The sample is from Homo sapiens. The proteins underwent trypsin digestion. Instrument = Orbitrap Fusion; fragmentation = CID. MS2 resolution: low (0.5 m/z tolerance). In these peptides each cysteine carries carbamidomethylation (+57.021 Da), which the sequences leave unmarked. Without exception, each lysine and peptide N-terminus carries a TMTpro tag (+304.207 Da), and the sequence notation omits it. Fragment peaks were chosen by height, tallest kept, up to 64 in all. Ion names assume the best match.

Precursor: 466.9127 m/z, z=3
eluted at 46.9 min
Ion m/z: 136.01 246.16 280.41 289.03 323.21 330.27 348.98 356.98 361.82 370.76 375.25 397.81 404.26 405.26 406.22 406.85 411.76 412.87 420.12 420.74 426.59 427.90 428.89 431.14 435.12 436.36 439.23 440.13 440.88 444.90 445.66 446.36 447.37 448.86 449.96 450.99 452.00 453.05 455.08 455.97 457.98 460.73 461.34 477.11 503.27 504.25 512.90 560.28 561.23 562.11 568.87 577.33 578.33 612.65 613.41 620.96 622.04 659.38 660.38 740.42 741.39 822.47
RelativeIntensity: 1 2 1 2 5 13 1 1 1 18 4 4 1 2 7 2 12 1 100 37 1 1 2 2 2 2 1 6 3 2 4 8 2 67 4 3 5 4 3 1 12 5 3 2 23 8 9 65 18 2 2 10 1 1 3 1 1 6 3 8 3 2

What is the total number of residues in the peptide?
11 residues.

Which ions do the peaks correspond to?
[(375.25, "y_3 +EAR"), (446.36, "y_4 +A"), (503.27, "y_5 +G"), (560.28, "y_6 +G"), (659.38, "y_7 +V"), (330.27, "y_7++"), (411.76, "y_8++ +Y"), (740.42, "b_4"), (370.76, "b_4++"), (420.12, "b_5++ +V"), (448.86, "b_6++ +G"), (512.90, "b_8++ +GA"), (577.33, "b_3 or b_9++"), (447.37, "y_4 isotope"), (561.23, "y_6 isotope"), (660.38, "y_7 isotope"), (741.39, "b_4 isotope")]

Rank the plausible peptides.
#1 SGQYVGGAEAR [0.99]